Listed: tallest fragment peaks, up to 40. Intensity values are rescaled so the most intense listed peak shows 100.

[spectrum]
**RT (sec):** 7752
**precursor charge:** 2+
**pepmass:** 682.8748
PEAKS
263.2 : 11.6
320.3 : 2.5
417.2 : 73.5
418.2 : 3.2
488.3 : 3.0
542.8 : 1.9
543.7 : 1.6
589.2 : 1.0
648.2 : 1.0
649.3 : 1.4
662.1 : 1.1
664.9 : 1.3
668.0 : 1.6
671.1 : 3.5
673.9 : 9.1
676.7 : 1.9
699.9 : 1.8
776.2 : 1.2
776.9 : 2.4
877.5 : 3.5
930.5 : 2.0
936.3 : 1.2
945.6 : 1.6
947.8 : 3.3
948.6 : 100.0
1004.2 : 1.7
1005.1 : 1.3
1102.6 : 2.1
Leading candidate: (+229.16)-TVAFQTAPGPF (prob. 99%)
Modified residues: a TMT 6/10/11-plex tag on the N-terminus
Chemical formula: C62[13C]4H98N13[15N]O17
Monoisotopic mass: 1363.7339 Da
Precursor mass error: +0.8 ppm
Explained intensity: 87%
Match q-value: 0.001
Protein match: Narbonolide/10-deoxymethynolide synthase PikA1 (PAPYR_8948, A0ABQ8U9J5)
Location: 8691-8701
Taxon: Paratrimastix pyriformis
Peak identities:
b7 948.6
y4 417.2
y2 263.2
p-H2O++ 673.9
b6 877.5
y4 isotope 418.2
y5 488.3
y3 320.3
b9 1102.6
b7-H2O 930.5

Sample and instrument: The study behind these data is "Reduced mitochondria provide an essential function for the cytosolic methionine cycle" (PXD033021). organism=Paratrimastix pyriformis. Conditions of this sample: material: cells; tmt channels: differential centrifugation subcellular fractions (LOPIT). Proteolysis was carried out with trypsin. The instrument in this experiment was Orbitrap Fusion; ions were fragmented by CID. Fragment masses are of low resolution, good to about 0.5 m/z.